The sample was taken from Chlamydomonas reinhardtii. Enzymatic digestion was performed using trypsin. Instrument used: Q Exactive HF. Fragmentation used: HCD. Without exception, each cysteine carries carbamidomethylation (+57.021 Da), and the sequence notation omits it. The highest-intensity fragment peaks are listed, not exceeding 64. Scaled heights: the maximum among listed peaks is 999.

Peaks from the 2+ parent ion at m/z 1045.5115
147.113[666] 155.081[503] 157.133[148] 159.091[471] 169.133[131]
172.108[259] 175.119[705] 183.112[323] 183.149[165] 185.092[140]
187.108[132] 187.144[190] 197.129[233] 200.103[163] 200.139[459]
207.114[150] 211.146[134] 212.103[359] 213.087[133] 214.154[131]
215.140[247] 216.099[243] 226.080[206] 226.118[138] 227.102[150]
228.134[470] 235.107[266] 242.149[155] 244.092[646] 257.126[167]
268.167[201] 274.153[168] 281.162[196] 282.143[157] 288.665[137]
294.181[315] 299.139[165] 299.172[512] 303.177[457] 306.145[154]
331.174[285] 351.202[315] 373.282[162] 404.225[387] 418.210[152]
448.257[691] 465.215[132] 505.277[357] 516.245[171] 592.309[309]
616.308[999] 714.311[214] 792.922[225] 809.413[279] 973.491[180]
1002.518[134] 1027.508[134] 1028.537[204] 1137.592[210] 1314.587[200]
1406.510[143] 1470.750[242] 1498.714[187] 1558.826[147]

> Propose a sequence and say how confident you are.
{"NEFDPDRTPLEALSGPGFK": "firm, 99%"}

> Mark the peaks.
- 147.113: y(1)
- 212.103: int GPG
- 216.099: a(2)
- 226.080: b(2)-H2O
- 244.092: b(2)
- 294.181: y(2)
- 351.202: y(3)
- 448.257: y(4)
- 505.277: y(5)
- 592.309: y(6)
- 792.922: y(15)^2
- 1314.587: b(11)
- 1470.750: y(14)-NH3
- 1498.714: b(13)

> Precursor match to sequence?
The calculated value is m/z 1045.5131, and the resulting error is -1.5 ppm.

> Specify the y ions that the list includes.
y1, y2, y3, y4, y5, y6 and y15.

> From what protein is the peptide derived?
Uncharacterized protein (CHLRE_14g630200v5, A0A2K3CYM6), residues 289 to 307.

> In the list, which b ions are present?
b2, b11 and b13.